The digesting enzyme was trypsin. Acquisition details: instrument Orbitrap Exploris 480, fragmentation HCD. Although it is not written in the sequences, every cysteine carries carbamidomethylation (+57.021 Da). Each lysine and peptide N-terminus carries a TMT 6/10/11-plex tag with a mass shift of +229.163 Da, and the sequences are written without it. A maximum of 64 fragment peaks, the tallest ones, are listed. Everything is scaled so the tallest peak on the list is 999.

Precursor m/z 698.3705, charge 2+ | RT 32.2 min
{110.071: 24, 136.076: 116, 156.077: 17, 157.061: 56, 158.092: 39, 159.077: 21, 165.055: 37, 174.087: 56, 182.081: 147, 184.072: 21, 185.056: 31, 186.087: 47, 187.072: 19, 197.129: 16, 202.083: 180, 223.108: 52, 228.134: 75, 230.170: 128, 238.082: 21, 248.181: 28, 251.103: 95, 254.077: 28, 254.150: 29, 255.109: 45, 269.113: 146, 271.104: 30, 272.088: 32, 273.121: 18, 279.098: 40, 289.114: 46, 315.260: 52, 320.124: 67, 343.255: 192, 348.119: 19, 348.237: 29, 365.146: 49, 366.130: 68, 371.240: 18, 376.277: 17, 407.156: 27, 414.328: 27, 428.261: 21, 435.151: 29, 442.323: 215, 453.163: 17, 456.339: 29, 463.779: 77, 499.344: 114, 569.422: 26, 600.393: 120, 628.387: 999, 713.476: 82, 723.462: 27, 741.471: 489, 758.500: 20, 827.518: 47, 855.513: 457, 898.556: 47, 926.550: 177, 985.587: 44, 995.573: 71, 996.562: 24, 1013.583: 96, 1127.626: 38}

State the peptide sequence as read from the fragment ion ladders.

Precursor m/z 698.3705, charge 2+, neutral mass 1394.726 Da.

Reading the b ions from the N-terminus, with a proton (1.007) as the start:
b1 343.255: +342.248 = L/I with the terminal +229.16
b2 442.323: +99.068 = V
b3 499.344: +57.021 = G
b4 628.387: +129.043 = E
b5 741.471: +113.084 = L/I
b6 855.513: +114.042 = N
b7 926.550: +71.037 = A
b8 1013.583: +87.033 = S
b9 1127.626: +114.043 = N
Remaining mass between the last b ion and MH+ - H2O: 250.10 = a mass that would fit S + Y

From these steps alone: LVGELNASN[250.10 Da]. I and L are not distinguished.

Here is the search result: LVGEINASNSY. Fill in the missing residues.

250.10 Da is SY, whose residues add up to 250.095.
Whole peptide: calculated 1394.724 Da, measured 1394.726.

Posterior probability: 0.99
Peak assignments:
| m/z | ion |
|---|---|
| 136.076 | immonium Y |
| 158.092 | internal NA-CO |
| 159.077 | internal AS |
| 174.087 | internal SN-CO |
| 182.081 | y(1) |
| 184.072 | internal SN-H2O |
| 186.087 | internal NA |
| 187.072 | internal GE |
| 202.083 | internal SN |
| 228.134 | internal IN |
| 230.170 | cleaved tag |
| 251.103 | y(2)-H2O |
| 255.109 | internal NAS-H2O |
| 269.113 | y(2) |
| 271.104 | internal SNS-H2O |
| 273.121 | internal NAS |
| 289.114 | internal SNS |
| 315.260 | a(1) |
| 343.255 | b(1) |
| 365.146 | y(3)-H2O |
| 366.130 | y(3)-NH3 |
| 414.328 | a(2) |
| 442.323 | b(2) |
| 453.163 | y(4)-NH3 |
| 499.344 | b(3) |
| 600.393 | a(4) |
| 628.387 | b(4) |
| 713.476 | a(5) |
| 723.462 | b(5)-H2O |
| 741.471 | b(5) |
| 827.518 | a(6) |
| 855.513 | b(6) |
| 898.556 | a(7) |
| 926.550 | b(7) |
| 985.587 | a(8) |
| 995.573 | b(8)-H2O |
| 996.562 | b(8)-NH3 |
| 1013.583 | b(8) |
| 1127.626 | b(9) |